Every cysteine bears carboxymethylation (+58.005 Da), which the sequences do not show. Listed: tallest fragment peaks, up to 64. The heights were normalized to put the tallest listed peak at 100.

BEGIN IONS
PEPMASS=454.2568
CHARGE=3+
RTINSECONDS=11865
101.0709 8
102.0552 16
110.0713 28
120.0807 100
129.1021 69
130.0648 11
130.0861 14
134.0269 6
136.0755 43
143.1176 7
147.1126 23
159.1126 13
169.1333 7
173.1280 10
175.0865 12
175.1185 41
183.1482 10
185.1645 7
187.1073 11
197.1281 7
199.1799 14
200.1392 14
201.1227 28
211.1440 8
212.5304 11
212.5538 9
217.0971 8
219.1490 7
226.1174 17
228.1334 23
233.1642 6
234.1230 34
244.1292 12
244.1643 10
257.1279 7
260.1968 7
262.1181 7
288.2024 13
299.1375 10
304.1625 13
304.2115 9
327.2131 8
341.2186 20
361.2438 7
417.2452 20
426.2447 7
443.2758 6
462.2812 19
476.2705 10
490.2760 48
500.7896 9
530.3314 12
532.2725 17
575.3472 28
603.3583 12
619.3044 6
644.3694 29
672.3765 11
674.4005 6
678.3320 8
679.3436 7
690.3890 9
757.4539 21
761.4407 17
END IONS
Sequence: NFVDKINLIER
Est. probability: 99%
Other contenders: none found
Modifications: none; Monoisotopic mass: 1359.7510 Da; Taxon: Callithrix jacchus; Order not shown by the fragments: N1-F2
Marked peaks:
m/z 102.0552: imm E
m/z 120.0807: imm F
m/z 175.1185: y1
m/z 234.1230: a2
m/z 262.1181: b2
m/z 304.1625: y2
m/z 341.2186: internal-INL
m/z 417.2452: y3
m/z 443.2758: y7^2
m/z 500.7896: y8^2
m/z 530.3314: y4
m/z 644.3694: y5
m/z 757.4539: y6

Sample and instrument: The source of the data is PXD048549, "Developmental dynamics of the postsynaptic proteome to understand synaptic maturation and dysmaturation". Species listed for the study: Callithrix jacchus and Mus musculus. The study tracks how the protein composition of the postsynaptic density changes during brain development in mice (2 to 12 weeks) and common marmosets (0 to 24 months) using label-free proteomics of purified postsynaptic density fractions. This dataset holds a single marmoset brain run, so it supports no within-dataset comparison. The sample: health: normal; time: adult; extract: postsynaptic density fraction. Enzymatic digestion was performed using trypsin. The spectra come from Q Exactive HF-X, and fragmentation was by HCD.